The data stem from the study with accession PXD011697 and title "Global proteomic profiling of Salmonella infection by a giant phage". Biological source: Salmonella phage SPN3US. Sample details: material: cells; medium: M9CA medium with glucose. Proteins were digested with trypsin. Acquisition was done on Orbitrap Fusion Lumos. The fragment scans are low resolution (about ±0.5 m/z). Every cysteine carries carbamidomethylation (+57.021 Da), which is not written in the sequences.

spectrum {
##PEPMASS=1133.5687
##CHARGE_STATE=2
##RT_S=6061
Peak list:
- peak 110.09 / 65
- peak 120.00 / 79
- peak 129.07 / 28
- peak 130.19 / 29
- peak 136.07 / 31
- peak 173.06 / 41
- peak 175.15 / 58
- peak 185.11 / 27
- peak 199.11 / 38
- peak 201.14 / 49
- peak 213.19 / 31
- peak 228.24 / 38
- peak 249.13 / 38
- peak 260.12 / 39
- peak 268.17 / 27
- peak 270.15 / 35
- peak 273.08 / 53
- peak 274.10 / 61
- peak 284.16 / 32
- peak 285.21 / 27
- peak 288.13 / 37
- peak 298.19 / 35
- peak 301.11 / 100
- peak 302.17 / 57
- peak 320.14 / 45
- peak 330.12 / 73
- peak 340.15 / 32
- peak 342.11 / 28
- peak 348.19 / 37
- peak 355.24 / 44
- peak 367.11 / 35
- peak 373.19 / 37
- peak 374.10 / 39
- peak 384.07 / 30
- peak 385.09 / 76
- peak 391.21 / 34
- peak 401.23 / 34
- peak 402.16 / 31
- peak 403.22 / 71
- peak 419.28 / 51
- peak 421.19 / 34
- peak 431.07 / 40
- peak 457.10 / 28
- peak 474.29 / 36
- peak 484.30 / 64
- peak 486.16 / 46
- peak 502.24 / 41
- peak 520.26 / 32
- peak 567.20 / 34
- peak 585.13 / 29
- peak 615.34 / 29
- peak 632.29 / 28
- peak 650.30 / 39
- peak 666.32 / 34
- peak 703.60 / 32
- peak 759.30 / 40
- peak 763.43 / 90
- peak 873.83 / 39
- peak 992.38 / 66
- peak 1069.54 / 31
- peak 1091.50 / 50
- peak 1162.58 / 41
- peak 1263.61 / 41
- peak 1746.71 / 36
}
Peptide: VTFATPDGDVTAVNDLNFTLR 99%
Modified residues: none | Theoretical neutral mass: 2265.1277 Da | Precursor mass error: -2.2 ppm | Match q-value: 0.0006 | Precursor neutral mass: 2265.123 Da
Peak identities: y6 at 763.43, imm(F) at 120.00, b3-H2O at 330.12, y8 at 992.38, y1 at 175.15, b4 at 419.28, y9 at 1091.50, b2 at 201.14, a3 at 320.14, b5-H2O at 502.24, y10 at 1162.58, a2 at 173.06, y11 at 1263.61, y16 2+ at 873.83, y5 at 650.30, y2 at 288.13, b3 at 348.19, y16 at 1746.71, y2-H2O at 270.15, a4 at 391.21, b4-H2O at 401.23, b5 at 520.26, y5-H2O or y11 2+ at 632.29